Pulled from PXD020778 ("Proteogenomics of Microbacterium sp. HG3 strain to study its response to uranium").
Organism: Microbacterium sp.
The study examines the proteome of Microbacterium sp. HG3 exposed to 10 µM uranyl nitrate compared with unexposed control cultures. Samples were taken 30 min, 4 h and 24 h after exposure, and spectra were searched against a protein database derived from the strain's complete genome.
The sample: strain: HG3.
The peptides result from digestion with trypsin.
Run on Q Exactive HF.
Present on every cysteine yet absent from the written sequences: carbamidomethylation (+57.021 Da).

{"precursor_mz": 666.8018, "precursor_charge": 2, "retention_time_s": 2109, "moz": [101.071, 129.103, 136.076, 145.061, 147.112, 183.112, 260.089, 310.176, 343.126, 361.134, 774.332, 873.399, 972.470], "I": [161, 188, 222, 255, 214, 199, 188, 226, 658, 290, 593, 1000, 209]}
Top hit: SGDTVVAYDDYK (prob. 99%)
PTMs: none
Error: +0.7 ppm
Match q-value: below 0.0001
Observed mass: 1331.589 Da
Residues whose order the peaks leave open: S1-G2, A7-D10
Peak labels: 129.103 y1-H2O+; 136.076 Y immonium; 145.061 b2+; 147.112 y1+; 260.089 b3+; 310.176 y2+; 343.126 b4-H2O+; 361.134 b4+; 774.332 y6+; 873.399 y7+; 972.470 y8+